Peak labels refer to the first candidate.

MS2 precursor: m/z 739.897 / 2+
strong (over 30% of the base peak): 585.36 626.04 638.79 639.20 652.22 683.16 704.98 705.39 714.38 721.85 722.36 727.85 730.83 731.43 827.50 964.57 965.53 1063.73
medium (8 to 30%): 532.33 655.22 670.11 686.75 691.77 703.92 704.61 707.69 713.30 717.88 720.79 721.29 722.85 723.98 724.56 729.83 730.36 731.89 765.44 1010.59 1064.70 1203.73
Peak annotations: 730.83 precursor-H2O²⁺, 964.57 y8, 1063.73 y9, 639.20 y11²⁺, 827.50 y7, 965.53 y8+i, 585.36 y5, 714.38 y6, 652.22 b6, 1064.70 y9+i, 765.44 b7, 532.33 y9²⁺, 1203.73 b11
Candidate: SDNVVHIEPVLEK
Match confidence: almost certain
Next best: none
Mods: none
Theoretical neutral mass: 1477.7777 Da
Share of listed intensity explained: 41%
Bond coverage: 7 of 12
Observed mass: 1477.779 Da

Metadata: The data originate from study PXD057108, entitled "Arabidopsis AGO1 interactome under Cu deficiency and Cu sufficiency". Organism: Arabidopsis thaliana. Experimental condition: strain: Col-0; material: seedlings; time: 12 days growth; extract: Strep-Tactin affinity purification of TST-AGO1 complexes. For digestion, trypsin was used. Instrument and fragmentation method: Orbitrap Fusion, CID. Expect fragment mass errors of up to 0.5 m/z.